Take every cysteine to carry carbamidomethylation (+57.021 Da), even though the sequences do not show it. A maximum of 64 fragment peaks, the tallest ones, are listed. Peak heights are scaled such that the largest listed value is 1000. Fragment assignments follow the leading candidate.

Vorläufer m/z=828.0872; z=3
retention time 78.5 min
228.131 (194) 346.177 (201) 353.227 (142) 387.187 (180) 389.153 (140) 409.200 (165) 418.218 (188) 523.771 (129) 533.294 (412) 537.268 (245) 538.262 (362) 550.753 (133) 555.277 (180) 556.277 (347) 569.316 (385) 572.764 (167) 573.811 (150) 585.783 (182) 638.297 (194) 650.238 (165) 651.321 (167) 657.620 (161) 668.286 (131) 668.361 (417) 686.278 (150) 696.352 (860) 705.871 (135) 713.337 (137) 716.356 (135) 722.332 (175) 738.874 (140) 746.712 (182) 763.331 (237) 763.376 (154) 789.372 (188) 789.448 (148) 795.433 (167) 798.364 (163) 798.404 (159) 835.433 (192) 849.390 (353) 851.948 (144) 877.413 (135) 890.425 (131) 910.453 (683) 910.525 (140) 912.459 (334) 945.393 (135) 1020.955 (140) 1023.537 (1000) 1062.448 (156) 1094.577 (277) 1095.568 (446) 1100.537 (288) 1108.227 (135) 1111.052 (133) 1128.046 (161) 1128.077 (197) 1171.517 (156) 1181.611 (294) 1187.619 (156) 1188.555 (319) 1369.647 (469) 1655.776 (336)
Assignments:
533.294  y5+
696.352  y6+ +Y
795.433  y7+ +V
910.453  y8+ +D
1023.537  y9+ +L
1094.577  y10+ +A
1181.611  y11+ +S
1128.046  y20++
228.131  b2+ +IN
555.277  b5+ +PTE
668.361  b6+ +L
1188.555  b10+
537.268  b5-H2O+
1171.517  b10-NH3+
387.187  int(SALD)
Candidate: INPTELENYNLSALDVYEAVSK
How sure: very strong, 99%
Modifications: none; Formula: C110H172N26O39; Calculated monoisotopic mass: 2481.2275 Da; Share of listed intensity explained: 37%; Bonds covered: 11 of 21; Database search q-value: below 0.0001; Measured neutral mass: 2481.240 Da

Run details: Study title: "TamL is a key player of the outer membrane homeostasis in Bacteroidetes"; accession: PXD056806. Species of origin: Flavobacterium johnsoniae. Recorded for this sample: medium: CYE medium. Digestion was done with trypsin. Run on timsTOF Pro.